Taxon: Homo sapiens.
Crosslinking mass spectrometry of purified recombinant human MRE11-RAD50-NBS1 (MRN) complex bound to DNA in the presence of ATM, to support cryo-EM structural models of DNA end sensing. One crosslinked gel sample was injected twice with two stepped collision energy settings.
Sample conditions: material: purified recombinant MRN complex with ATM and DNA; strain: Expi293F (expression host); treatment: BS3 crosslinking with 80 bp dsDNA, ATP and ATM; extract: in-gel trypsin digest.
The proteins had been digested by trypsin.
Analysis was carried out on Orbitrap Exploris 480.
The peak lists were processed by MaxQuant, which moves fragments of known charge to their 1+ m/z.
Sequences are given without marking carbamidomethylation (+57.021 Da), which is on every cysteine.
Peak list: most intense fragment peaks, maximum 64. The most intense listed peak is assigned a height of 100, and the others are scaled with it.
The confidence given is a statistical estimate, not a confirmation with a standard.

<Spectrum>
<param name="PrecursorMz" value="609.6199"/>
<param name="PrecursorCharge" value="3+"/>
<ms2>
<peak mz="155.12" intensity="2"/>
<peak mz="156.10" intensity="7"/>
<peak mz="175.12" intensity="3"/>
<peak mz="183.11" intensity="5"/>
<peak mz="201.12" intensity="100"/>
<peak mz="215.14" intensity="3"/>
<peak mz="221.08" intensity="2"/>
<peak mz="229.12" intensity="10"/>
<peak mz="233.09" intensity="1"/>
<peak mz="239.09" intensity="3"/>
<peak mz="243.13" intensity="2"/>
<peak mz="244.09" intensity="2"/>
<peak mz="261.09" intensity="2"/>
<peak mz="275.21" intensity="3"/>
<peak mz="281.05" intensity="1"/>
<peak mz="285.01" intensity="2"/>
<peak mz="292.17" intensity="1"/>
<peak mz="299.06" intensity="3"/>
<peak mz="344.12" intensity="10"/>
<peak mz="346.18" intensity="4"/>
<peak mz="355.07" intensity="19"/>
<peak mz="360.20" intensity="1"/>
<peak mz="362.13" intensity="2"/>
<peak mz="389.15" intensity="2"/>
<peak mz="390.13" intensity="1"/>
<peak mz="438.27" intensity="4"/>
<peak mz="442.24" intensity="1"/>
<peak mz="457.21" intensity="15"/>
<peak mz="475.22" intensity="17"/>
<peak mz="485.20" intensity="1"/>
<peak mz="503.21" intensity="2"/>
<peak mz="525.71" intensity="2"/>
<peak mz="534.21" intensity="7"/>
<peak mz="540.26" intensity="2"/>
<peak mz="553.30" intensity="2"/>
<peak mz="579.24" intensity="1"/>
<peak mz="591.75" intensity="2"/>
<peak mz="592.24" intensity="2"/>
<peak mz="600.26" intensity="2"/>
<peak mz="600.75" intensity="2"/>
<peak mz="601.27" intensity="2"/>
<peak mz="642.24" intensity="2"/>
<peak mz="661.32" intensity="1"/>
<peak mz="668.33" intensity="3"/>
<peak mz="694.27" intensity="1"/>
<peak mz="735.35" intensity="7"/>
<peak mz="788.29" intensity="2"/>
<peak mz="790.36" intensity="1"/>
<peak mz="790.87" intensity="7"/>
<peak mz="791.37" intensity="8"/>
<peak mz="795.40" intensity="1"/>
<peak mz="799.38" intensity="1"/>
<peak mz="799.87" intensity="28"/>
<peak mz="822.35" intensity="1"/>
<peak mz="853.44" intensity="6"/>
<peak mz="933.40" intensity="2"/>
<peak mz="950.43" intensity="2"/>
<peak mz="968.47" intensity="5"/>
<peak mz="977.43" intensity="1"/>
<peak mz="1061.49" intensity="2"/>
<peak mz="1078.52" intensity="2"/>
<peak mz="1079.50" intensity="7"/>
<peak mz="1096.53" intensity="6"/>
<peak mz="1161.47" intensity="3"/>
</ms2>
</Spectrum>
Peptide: DIEN[Ammonia-loss]YIQDGKDDYKK (moderate, 65%) or DIENYIQ[Ammonia-loss]DGKDDYKK (very low, 10%)
The fragments leave the site open.
Peak annotations (top candidate):
201.12: a(2)
215.14: internal IE-28
229.12: b(2)
233.09: internal N[Ammonia-loss]Y-28
243.13: internal IE
244.09: internal QD
261.09: internal N[Ammonia-loss]Y
275.21: y(2)
292.17: internal YK
390.13: internal EN[Ammonia-loss]Y
438.27: y(3)
503.21: internal IEN[Ammonia-loss]Y
540.26: y(9)-17^2
553.30: y(4)
668.33: y(5)
735.35: y(12)^2
790.87: y(13)-18^2
791.37: y(13)-18^2 isotope
799.87: y(13)^2
853.44: y(7)
968.47: y(8)
1078.52: y(9)-18
1079.50: y(9)-17
1096.53: y(9)